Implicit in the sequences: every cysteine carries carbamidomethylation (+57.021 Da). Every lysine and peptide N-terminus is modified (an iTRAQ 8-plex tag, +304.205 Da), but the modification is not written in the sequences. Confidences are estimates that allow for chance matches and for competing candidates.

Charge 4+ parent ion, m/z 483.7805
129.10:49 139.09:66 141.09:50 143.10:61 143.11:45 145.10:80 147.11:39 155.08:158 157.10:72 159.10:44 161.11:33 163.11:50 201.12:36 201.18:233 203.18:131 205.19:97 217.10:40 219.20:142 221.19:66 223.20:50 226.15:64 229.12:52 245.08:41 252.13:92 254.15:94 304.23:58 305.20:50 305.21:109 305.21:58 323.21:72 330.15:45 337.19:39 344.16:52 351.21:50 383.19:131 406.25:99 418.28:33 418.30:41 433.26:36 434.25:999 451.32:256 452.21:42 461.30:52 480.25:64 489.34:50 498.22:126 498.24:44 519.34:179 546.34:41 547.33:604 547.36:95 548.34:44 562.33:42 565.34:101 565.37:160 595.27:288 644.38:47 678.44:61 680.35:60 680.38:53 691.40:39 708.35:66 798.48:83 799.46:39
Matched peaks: 451.32 is y1, 565.37 is y2, 678.44 is y3, 434.25 is b1, 547.33 is b2, 644.38 is b3, 798.48 is b5, 548.34 is y2-NH3, 406.25 is a1, 519.34 is a2, 252.13 is int. PPG, 254.15 is int. PGV, 383.19 is int. PGVE, 498.22 is int. PGVED, 595.27 is int. PPGVED, 305.21 is tag ion
Top candidate: ELPPGVEDLLNK (confidence 99%)
Precursor mass error: -13.4 ppm
Matched intensity: 53%
Bonds covered: 7 of 11
From protein: Major vault protein (MVP, A0ABI7ZBV4)
Protein's organism: Felis catus
Observed mass: 1931.093 Da
Residues whose order the peaks leave open: P4-G5, V6-L9

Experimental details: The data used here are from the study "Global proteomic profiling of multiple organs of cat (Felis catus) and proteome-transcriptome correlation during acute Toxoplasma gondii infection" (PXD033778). This one is from Felis catus. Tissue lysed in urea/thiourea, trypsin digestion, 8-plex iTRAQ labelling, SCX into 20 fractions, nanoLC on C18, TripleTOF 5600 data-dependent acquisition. The sample: time: 7 days post-infection. enzyme=trypsin. Source instrument: TripleTOF 5600.